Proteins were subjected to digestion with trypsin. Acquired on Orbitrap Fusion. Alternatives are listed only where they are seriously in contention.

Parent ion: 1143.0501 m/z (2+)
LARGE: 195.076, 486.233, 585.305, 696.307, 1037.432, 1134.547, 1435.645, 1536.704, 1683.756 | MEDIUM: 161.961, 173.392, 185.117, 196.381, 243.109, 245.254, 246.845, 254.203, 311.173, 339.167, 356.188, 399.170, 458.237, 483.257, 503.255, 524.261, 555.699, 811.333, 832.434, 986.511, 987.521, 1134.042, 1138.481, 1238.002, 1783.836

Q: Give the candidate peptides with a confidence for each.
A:
- QGGLFVFTPSITPEN(+0.98)GDWYR (0.99)

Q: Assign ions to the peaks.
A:
1435.645 y12
486.233 b5-NH3
1683.756 y14
696.307 y5
1037.432 y8
1536.704 y13
1134.547 parent-NH3^2
585.305 b6-NH3
339.167 b4-NH3
503.255 b5
1138.481 y9
832.434 b8-H2O
1134.042 parent-H2O^2
811.333 y6
524.261 y3
356.188 b4
243.109 b3

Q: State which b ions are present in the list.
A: b3, b4 and b5.